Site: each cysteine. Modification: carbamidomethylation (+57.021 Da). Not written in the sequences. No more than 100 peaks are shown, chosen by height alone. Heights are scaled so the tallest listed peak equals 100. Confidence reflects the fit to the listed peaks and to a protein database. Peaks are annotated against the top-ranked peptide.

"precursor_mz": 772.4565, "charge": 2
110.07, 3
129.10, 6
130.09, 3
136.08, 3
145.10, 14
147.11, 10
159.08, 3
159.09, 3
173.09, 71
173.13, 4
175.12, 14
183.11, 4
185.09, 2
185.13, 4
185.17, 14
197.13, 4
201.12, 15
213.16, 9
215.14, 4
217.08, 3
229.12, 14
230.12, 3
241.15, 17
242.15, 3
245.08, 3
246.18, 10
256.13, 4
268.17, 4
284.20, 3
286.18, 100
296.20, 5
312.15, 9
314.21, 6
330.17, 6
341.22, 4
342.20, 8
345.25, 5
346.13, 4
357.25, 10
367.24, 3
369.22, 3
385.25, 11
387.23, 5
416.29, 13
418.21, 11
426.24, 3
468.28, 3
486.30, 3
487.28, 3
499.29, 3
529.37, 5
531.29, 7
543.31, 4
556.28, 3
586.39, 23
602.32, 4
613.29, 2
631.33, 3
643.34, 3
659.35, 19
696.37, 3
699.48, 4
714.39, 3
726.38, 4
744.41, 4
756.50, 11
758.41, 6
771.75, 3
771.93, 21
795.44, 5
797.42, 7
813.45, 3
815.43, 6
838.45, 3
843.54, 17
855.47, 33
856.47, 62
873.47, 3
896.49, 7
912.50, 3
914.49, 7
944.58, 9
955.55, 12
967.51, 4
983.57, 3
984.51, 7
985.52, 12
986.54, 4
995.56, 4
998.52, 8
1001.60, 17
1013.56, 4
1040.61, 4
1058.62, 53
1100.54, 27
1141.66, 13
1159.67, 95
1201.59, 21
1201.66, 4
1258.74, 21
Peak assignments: y1 (147.11), y2 (246.18), y3 (345.25), y4 (416.29), y5 (529.37), y6 (586.39), y7 (699.48), y8 (756.50), y9 (843.54), y10 (944.58), y11 (1001.60), y12 (1058.62), y13 (1159.67), y14 (1258.74), b2 (173.09), b3 (286.18), b4 (385.25), b5 (486.30), b6 (543.31), y1-H2O (129.10), y1-NH3 (130.09), y12-H2O (1040.61), y13-H2O (1141.66), b3-H2O (268.17), b4-H2O (367.24), b5-H2O (468.28), a2 (145.10), a4 (357.25), int(TG) (159.08), int(VT-CO) (173.13), int(VT-H2O) (183.11), int(AL) (185.13), int(LV-CO) (185.17), int(VT) (201.12), int(LV) (213.16), int(GLA) (242.15), int(ALV) (284.20), int(LVT-H2O) (296.20), int(LVT) (314.21), int(GIGL) (341.22)
Sequence: TALVTGGTSGIGLAVVK
Confidence in the match: very strong, 99%
Alternative assignments: none close
Modified residues: none
Elemental formula: C68H122N18O22
Bond coverage: 15 of 16
Protein: Ketoacyl reductase (actIII1, A0ABY3YSU2)
Organism: Streptomyces rimosus
Neutral mass: 1542.898 Da
Order not shown by the fragments: T1-A2

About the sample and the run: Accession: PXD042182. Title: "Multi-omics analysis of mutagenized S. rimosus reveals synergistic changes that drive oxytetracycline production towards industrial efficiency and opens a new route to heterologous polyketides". The biological material was derived from Streptomyces rimosus subsp. rimosus. Sample details: material: cells. The peptides result from digestion with trypsin. Note that the instrument was Q Exactive HF. Fragments with a clear isotope pattern were recalculated as singly charged ions.